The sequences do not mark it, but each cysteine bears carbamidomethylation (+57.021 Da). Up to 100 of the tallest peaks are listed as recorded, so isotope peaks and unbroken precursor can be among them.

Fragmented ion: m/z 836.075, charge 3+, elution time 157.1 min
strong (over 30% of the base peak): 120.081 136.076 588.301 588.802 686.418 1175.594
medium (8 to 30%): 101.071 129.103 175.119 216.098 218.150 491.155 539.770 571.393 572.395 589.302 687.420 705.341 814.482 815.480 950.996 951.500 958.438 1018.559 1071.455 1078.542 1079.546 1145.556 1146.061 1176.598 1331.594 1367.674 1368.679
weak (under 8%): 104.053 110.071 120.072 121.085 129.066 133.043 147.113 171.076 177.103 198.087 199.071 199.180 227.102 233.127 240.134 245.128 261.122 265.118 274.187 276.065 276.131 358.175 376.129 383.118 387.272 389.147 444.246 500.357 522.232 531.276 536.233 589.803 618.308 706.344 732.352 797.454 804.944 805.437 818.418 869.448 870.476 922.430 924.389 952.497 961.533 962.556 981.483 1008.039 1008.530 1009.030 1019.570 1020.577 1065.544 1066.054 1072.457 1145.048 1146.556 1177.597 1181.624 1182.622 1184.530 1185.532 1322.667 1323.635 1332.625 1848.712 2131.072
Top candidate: NDKQMSYGFLFPPYLSSSPEAK
Confidence: almost certain, 99%
Mods: none; Formula: C115H168N26O35S; Intensity explained: 56%; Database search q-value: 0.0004; Species: Mus musculus
Interpreted peaks: 101.071: immonium Q, 104.053: immonium M, 120.081: immonium F, 121.085: immonium F iso1, 129.103: y1-H2O, 136.076: immonium Y, 147.113: y1, 171.076: b3-NH3 2+, 218.150: y2, 227.102: internal PE, 233.127: internal PY-CO, 245.128: internal FP, 261.122: internal PY, 358.175: b3, 444.246: y4, 531.276: y5, 536.233: b9 2+, 539.770: y10 2+, 588.301: y11 2+, 588.802: y11 2+ iso1, 589.302: y11 2+ iso2, 589.803: y11 2+ iso3, 618.308: y6, 705.341: y7, 706.344: y7 iso1, 818.418: y8, 924.389: b8, 981.483: y9, 1071.455: b9, 1072.457: b9 iso1, 1078.542: y10, 1079.546: y10 iso1, 1175.594: y11, 1176.598: y11 iso1, 1177.597: y11 iso2, 1184.530: b10, 1185.532: b10 iso1, 1322.667: y12, 1331.594: b11

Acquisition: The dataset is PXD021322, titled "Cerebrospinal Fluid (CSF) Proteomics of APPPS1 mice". The sample under study is from Mus musculus. The study explores proteome changes in the cerebrospinal fluid of APPPS1 transgenic mice, a model of β-amyloidosis, across age and disease. The aim is to relate cerebrospinal fluid protein changes to disease-state microglia signatures. The sample: material: cerebrospinal fluid; time: adult. Digest: trypsin. Precursors were fragmented using HCD; instrument: Q Exactive.